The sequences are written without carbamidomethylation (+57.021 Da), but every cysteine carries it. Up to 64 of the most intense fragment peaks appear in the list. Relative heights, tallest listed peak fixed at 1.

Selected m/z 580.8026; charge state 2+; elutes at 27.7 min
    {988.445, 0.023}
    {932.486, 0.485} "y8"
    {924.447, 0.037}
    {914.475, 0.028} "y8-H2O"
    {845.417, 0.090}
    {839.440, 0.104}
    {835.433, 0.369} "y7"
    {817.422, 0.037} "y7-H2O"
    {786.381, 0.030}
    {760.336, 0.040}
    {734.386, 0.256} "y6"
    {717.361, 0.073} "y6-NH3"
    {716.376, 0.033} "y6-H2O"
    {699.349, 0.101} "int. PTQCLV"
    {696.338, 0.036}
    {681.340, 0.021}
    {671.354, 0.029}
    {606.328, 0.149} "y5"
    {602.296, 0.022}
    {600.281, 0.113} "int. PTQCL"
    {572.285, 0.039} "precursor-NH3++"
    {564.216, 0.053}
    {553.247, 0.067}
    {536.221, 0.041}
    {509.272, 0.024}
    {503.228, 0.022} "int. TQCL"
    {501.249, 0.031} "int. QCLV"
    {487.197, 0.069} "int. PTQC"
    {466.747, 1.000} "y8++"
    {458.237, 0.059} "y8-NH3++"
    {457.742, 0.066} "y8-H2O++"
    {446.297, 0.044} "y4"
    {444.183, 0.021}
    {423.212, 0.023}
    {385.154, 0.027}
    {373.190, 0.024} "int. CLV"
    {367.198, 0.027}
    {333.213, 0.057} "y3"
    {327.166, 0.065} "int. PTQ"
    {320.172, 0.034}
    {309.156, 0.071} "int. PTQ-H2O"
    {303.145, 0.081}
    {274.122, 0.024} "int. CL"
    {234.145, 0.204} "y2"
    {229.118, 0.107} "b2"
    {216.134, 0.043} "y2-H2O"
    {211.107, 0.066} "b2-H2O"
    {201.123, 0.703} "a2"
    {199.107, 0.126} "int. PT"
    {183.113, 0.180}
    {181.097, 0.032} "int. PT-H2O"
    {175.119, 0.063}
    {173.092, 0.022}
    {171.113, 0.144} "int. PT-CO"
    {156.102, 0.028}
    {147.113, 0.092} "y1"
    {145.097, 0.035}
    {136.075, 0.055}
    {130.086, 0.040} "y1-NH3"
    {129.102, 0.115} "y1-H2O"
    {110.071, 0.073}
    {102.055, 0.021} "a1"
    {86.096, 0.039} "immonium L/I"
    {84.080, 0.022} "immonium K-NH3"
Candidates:
1. EVPTQCLVSK [very high]
Chemical formula: C49H85N13O17S
Cleavages seen: 8 of 9
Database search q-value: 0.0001
Protein match: Uncharacterized protein (CUB97_08005, A0A2D3M5J7)
Position in protein: 125-134
Organism: Prevotella intermedia
Precursor neutral mass: 1159.591 Da

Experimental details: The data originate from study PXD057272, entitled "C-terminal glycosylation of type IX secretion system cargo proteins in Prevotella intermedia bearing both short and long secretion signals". Taxonomy: Prevotella intermedia ATCC 25611 = DSM 20706. The digest was prepared with trypsin. The experiment used Orbitrap Fusion Lumos as its mass spectrometer.